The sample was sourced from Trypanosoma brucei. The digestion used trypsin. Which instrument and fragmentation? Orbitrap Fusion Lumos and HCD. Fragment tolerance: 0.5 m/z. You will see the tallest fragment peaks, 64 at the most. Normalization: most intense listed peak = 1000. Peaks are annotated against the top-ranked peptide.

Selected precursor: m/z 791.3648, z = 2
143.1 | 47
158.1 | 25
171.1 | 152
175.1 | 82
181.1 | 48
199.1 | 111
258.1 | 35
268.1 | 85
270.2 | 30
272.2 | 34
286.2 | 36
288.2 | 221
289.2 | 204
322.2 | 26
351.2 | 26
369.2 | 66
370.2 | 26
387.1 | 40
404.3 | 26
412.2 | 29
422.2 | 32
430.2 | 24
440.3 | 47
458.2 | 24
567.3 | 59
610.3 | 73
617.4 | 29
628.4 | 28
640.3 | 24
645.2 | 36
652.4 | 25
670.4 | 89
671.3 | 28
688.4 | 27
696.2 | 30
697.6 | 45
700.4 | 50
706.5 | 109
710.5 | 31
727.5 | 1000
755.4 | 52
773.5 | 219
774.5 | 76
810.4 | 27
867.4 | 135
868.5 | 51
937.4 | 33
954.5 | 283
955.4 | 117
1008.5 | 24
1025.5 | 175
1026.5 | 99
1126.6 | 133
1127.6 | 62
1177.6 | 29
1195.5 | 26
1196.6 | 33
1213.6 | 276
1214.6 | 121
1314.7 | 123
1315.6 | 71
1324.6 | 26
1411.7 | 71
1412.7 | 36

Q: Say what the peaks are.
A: 175.1 y1, 289.2 y2, 404.3 y3, 567.3 y4, 696.2 y5, 810.4 y6, 867.4 y7, 954.5 y8, 1025.5 y9, 1126.6 y10, 1213.6 y11, 1314.7 y12, 1411.7 y13, 706.5 y13++, 171.1 b2, 268.1 b3, 369.2 b4, 628.4 b7, 158.1 y1-NH3, 272.2 y2-NH3, 387.1 y3-NH3, 937.4 y8-NH3, 1008.5 y9-NH3, 1195.5 y11-H2O, 1196.6 y11-NH3, 351.2 b4-H2O, 610.3 b7-H2O, 755.4 b9-NH3, 955.4 y8 isotope, 1026.5 y9 isotope, 1127.6 y10 isotope, 1214.6 y11 isotope, 1315.6 y12 isotope, 1412.7 y13 isotope

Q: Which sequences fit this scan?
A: VAPTSTASGNEYDNR, very strong

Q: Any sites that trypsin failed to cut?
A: There are none.

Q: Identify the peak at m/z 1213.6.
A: What appears at m/z 1213.6 is y11, namely the last 11 residues (STASGNEYDNR), charge 1+.